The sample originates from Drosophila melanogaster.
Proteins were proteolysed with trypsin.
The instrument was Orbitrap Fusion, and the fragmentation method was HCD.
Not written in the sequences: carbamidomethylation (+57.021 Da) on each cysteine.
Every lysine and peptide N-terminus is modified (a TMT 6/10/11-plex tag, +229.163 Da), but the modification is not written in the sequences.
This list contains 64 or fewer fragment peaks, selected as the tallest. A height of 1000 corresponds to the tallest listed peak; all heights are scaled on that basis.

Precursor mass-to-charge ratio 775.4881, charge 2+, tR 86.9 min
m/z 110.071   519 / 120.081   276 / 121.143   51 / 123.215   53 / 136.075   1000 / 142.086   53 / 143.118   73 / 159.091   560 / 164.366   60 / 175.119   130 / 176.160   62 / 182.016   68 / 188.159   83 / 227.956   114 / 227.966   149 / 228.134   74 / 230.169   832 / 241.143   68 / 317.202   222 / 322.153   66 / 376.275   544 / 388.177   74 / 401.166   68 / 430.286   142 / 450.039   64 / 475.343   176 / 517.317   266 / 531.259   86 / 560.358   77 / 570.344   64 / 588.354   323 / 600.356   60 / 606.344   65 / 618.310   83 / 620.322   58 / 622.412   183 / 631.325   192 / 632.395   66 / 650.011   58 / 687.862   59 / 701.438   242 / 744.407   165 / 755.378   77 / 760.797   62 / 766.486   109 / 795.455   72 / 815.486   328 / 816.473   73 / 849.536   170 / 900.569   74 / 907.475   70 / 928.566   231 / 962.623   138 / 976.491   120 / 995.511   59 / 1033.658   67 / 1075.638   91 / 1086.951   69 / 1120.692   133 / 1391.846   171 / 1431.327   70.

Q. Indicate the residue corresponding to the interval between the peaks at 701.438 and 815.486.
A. With a residue mass of 114.043, asparagine (N) matches the gap of 114.048.

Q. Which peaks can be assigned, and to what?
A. 376.275 (y1 +K) | 475.343 (y2 +V) | 622.412 (y3 +F) | 849.536 (y5 +NL) | 962.623 (y6 +L) | 1033.658 (y7 +A) | 1120.692 (y8 +S) | 317.202 (b1 +S) | 430.286 (b2 +L) | 517.317 (b3 +S) | 588.354 (b4 +A) | 701.438 (b5 +L) | 815.486 (b6 +N) | 928.566 (b7 +L) | 1075.638 (b8 +F) | 570.344 (b4-H2O) | 560.358 (a4) | 900.569 (a7) | 766.486 (precursor-H2O++) | 120.081 (immonium F) | 230.169 (cleaved tag)

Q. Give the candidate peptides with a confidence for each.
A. SLSALNLFVK - confident

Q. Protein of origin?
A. Nuclear pore complex protein Nup154 (Nup154, Q9V463), residues 759 to 768.

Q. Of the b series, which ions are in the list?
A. b1, b2, b3, b4, b5, b6, b7 and b8.

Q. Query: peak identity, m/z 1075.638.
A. At m/z 1075.638 the ion is b8, which denotes the first 8 residues (SLSALNLF), charge 1+.

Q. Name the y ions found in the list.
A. y1, y2, y3, y5, y6, y7 and y8.